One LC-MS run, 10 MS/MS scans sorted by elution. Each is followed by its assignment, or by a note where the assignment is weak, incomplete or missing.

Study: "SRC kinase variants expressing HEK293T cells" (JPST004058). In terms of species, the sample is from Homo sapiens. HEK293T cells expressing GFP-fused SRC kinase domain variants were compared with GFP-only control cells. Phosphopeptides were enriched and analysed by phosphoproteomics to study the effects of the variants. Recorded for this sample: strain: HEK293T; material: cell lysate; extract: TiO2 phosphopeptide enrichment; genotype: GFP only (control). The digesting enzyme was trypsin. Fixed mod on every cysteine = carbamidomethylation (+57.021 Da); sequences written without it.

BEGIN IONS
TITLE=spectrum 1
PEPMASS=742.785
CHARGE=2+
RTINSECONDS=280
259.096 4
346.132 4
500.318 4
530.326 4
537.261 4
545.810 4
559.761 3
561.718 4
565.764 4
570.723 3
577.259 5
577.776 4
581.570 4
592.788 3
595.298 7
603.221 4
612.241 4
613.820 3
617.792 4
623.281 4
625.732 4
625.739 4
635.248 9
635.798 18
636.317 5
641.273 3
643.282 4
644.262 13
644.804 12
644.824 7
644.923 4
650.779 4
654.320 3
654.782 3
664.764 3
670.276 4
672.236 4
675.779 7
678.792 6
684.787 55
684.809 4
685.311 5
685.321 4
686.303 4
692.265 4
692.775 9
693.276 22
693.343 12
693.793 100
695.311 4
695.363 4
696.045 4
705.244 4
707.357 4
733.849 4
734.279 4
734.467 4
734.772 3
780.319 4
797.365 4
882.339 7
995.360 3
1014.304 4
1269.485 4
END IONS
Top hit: SEEEQS(ph)SSS(ph)VKK - 0.25; or SEEEQS(ph)SS(ph)SVKK - 0.25; or SEEEQSS(ph)SS(ph)VKK - 0.15; or SEEEQSS(ph)S(ph)SVKK - 0.10
The peaks do not settle the modification site.
Labelled peaks, assuming the first:
882.34,y7
603.22,b5
530.33,y5-H3PO4
561.72,y9-NH3^2+
625.74,y10-H2O^2+
672.24,b6-H3PO4
693.79,precursor-H3PO4^2+
734.28,precursor-NH3^2+

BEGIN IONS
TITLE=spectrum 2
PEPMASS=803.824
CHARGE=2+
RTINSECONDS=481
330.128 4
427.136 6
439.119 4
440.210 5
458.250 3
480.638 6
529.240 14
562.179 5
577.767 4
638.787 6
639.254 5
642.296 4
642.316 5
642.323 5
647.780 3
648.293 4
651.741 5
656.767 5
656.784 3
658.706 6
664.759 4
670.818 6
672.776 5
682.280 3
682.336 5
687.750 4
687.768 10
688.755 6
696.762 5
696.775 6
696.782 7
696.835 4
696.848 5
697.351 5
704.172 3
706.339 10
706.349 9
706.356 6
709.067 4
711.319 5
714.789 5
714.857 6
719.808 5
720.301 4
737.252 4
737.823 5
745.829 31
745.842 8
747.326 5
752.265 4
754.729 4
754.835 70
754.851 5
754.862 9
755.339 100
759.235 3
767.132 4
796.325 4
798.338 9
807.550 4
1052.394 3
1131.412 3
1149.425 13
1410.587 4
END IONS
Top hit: VDDKPSS(ph)PGDS(ph)SKK - 0.45; or VDDKPSS(ph)PGDSS(ph)KK - 0.40
The peaks do not settle the modification site.
Protein match: Chromobox protein homolog 8 (CBX8, Q9HC52)
Position in protein: 185-198
Species: Homo sapiens
Labelled peaks, assuming the first:
529.24,y4
798.34,y7
1149.43,y10
639.25,y11^2+
696.78,y12^2+
330.13,b3
642.32,b6
1131.41,y10-H2O
647.78,y12-H3PO4^2+
687.77,y12-H2O^2+
440.21,b4-H2O
711.32,b7-H3PO4
754.84,precursor-H3PO4^2+
755.34,precursor-H3PO4^2+ 13C

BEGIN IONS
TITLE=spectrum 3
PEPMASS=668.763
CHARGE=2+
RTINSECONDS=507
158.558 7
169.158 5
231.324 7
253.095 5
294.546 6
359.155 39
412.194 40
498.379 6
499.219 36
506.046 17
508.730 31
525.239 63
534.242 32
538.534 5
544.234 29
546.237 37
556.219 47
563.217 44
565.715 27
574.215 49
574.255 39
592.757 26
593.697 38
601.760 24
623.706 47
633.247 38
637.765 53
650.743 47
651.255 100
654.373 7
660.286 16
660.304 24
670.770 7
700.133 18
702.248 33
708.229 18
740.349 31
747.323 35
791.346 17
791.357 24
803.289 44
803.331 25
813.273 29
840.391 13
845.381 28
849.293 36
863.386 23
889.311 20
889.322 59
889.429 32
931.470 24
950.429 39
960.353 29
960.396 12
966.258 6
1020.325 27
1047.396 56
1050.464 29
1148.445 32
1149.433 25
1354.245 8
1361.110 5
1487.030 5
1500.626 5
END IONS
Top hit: STTSAS(ph)TSEEEK - 0.45; or STTSASTS(ph)EEEK - 0.35; or STTSAST(ph)SEEEK - 0.10
The peaks do not settle the modification site.
Protein match: NF-kappa-B-activating protein (NKAP, Q8N5F7)
Position in protein: 171-182
Species: Homo sapiens
Labelled peaks, assuming the first:
534.24,y4
889.32,y7
960.35,y8
1047.40,y9
1148.45,y10
803.29,b8
791.35,y7-H3PO4
1050.46,y10-H3PO4
565.72,y10-H2O^2+
359.16,b4-H2O

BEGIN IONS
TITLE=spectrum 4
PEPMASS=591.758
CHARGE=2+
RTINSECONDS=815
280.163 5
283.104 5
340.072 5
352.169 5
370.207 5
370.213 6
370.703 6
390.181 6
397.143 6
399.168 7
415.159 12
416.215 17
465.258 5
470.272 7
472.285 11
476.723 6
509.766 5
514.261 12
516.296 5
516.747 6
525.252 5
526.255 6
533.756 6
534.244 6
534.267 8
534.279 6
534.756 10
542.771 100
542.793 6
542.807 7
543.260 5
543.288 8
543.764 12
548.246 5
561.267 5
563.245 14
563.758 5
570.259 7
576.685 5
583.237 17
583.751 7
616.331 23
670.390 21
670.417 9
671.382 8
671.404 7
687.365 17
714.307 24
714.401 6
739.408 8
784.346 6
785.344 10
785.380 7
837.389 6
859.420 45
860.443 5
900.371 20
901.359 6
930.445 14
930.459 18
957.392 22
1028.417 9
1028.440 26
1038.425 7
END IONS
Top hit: GPAGDATVAS(ph)EK - 0.90; or GPAGDAT(ph)VASEK - 0.05
The peaks do not settle the modification site.
Theoretical neutral mass: 1181.4965 Da
Matched intensity: 47%
Protein match: Neutral amino acid transporter B(0) (SLC1A5, Q15758)
Position in protein: 526-537
Species: Homo sapiens
Labelled peaks, assuming the first:
714.31,y6
785.34,y7
900.37,y8
957.39,y9
563.25,y11^2+
416.22,y4-H3PO4
616.33,y6-H3PO4
687.37,y7-H3PO4
859.42,y9-H3PO4
930.46,y10-H3PO4
514.26,y11-H3PO4^2+
542.77,precursor-H3PO4^2+
583.24,precursor-NH3^2+

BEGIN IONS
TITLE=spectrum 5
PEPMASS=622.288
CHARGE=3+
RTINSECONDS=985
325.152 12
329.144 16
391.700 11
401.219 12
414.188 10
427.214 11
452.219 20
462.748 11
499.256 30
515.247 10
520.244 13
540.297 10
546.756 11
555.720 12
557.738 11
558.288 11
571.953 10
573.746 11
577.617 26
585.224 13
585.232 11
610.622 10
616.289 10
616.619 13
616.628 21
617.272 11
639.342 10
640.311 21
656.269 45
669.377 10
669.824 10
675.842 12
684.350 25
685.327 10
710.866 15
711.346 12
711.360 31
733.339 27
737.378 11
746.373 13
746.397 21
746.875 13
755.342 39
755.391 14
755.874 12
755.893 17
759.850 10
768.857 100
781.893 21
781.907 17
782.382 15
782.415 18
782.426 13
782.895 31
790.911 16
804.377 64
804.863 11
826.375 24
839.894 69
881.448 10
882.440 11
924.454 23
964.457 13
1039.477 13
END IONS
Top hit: GEAAAERPGEAAVASS(ph)PSK - 0.70; or GEAAAERPGEAAVASSPS(ph)K - 0.20; or GEAAAERPGEAAVAS(ph)SPSK - 0.10
The peaks do not settle the modification site.
Protein match: Myristoylated alanine-rich C-kinase substrate (MARCKS, P29966)
Position in protein: 12-30
Species: Homo sapiens
Labelled peaks, assuming the first:
585.23,y5
656.27,y6
755.34,y7
826.38,y8
733.34,y14^2+
768.86,y15^2+
804.38,y16^2+
839.89,y17^2+
329.14,b4
685.33,b7
782.38,b8
391.70,b8^2+
1039.48,b11
520.24,b11^2+
558.29,y6-H3PO4
684.35,y14-H3PO4^2+
759.85,y15-H2O^2+
755.39,y16-H3PO4^2+
790.91,y17-H3PO4^2+
546.76,b12-H2O^2+
616.29,precursor-H2O^3+
616.62,precursor-NH3^3+
616.63,precursor-H2O^3+ 13C
755.89,y16-H3PO4^2+ 13C

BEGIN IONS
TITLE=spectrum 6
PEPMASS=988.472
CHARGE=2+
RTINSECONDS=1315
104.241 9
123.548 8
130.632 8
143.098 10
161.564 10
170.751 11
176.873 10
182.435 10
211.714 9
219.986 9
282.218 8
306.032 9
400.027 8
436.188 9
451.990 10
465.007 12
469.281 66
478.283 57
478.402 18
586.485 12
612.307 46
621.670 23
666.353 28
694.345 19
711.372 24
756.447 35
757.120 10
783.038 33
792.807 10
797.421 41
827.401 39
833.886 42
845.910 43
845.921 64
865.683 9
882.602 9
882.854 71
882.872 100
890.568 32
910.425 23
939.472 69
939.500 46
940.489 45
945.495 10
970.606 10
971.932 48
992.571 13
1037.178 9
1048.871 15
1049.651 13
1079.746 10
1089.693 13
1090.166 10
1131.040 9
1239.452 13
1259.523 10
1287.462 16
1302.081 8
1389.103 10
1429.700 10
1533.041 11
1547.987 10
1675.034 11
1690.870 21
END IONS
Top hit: ASQPDLVDTPTSS(ph)KPQPK - 0.20; or ASQPDLVDT(ph)PTSSKPQPK - 0.15; or ASQPDLVDTPTS(ph)SKPQPK - 0.15; or ASQPDLVDTPT(ph)SSKPQPK - 0.05
The peaks do not settle the modification site.
Labelled peaks, assuming the first:
469.28,y4
612.31,b6
711.37,b7
694.35,b7-NH3
910.43,b9-NH3
939.47,precursor-H3PO4^2+

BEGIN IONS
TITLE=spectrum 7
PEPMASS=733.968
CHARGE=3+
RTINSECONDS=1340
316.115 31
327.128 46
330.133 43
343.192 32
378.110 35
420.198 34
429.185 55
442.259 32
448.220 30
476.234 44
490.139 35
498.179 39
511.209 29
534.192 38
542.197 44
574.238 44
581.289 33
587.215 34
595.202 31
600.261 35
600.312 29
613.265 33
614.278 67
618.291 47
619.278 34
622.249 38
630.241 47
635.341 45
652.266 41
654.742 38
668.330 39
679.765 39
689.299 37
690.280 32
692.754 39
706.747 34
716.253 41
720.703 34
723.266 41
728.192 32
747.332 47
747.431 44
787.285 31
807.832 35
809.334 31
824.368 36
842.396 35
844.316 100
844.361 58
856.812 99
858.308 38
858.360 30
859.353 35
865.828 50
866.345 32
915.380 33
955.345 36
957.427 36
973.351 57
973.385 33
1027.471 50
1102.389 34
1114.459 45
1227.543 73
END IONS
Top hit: GLAEVQQDGEAEEGATS(ph)DGEK - 0.70; or GLAEVQQDGEAEEGAT(ph)SDGEK - 0.20
The peaks do not settle the modification site.
Protein match: A-kinase anchor protein 12 (AKAP12, Q02952)
Position in protein: 582-602
Species: Homo sapiens
Labelled peaks, assuming the first:
716.25,y6
787.29,y7
844.32,y8
973.35,y9
1102.39,y10
587.22,y11^2+
865.83,y16^2+
1027.47,b10
1227.54,b12
689.30,y7-H3PO4
955.35,y9-H2O
856.81,y16-H2O^2+
581.29,b6-NH3
824.37,b8-NH3
316.12,internal EEG

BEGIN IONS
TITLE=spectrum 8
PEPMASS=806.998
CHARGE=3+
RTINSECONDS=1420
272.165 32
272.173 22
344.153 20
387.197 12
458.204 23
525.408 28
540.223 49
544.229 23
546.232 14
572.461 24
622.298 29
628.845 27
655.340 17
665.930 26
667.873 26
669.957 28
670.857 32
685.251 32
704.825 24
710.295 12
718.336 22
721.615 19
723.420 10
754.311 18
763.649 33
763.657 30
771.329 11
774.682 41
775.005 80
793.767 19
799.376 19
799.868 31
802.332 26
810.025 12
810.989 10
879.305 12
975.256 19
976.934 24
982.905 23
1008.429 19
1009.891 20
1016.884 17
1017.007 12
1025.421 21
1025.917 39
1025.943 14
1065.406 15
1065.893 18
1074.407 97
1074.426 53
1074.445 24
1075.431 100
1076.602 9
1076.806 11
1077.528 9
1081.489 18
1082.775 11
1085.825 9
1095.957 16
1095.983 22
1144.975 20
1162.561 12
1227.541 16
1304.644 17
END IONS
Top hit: MPTQSEEEKLS(ph)PS(ph)PTTEDPR - 0.40; or MPTQS(ph)EEEKLSPS(ph)PTTEDPR - 0.35; or MPT(ph)QSEEEKLSPS(ph)PTTEDPR - 0.05; or MPTQS(ph)EEEKLS(ph)PSPTTEDPR - 0.05
The peaks do not settle the modification site.
Protein match: Metastasis-associated protein MTA3 (MTA3, Q9BTC8)
Position in protein: 418-437
Species: Homo sapiens
Labelled peaks, assuming the first:
272.17,y2
387.20,y3
718.34,y6
540.22,y9^2+
1095.96,y18^2+
458.20,b4
1016.88,b17^2+
1074.41,b18^2+
710.30,b12-H2O^2+
802.33,b14-H3PO4^2+
1025.42,b18-H3PO4^2+
1065.41,b18-H2O^2+
1065.89,b18-NH3^2+
1025.92,b18-H3PO4^2+ 13C

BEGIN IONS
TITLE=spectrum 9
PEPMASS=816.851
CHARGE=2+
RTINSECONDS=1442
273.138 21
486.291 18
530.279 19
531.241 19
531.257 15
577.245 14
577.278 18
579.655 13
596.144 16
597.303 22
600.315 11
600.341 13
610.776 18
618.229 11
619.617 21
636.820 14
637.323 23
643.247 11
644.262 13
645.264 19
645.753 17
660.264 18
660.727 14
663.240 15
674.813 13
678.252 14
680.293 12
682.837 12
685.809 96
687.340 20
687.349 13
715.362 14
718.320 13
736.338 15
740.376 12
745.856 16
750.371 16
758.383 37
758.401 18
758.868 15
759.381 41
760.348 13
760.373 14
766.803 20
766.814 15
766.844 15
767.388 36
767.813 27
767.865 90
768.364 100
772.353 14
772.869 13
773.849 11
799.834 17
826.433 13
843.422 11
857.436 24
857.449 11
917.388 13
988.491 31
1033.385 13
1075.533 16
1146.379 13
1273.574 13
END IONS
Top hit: TS(ph)TTSSMVASAEQPR - 0.25; or TSTTS(ph)SMVASAEQPR - 0.25; or TSTT(ph)SSMVASAEQPR - 0.15; or TST(ph)TSSMVASAEQPR - 0.15
The peaks do not settle the modification site.
Labelled peaks, assuming the first:
600.32,y5
687.34,y6
758.38,y7
857.45,y8
988.49,y9
1075.53,y10
682.84,y13^2+
1033.39,b10
740.38,y7-H2O
767.87,precursor-H3PO4^2+
768.36,precursor-H3PO4^2+ 13C

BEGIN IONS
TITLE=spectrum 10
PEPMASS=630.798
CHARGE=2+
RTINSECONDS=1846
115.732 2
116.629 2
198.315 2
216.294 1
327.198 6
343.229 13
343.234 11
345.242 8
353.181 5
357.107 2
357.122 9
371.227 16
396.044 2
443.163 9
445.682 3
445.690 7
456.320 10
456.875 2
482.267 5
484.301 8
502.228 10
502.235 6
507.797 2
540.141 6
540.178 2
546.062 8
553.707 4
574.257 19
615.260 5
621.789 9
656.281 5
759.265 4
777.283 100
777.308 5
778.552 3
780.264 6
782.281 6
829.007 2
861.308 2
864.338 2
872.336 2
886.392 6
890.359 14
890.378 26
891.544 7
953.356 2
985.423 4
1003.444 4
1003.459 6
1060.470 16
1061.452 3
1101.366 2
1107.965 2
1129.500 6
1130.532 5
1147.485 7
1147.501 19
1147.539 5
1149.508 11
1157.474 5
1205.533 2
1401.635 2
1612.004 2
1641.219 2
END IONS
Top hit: ISGLIY(ph)EETR - 0.99
Theoretical neutral mass: 1259.5799 Da
Matched intensity: 51%
Protein match: Histone H4 (H4C1, P62805)
Position in protein: 47-56
Species: Homo sapiens
Labelled peaks:
777.28,y5
890.36,y6
445.69,y6^2+
1003.44,y7
502.23,y7^2+
1060.47,y8
1147.50,y9
574.26,y9^2+
371.23,b4
985.42,b8
759.27,y5-H2O
1129.50,y9-H2O
343.23,a4
621.79,precursor-H2O^2+
357.12,internal IY(ph)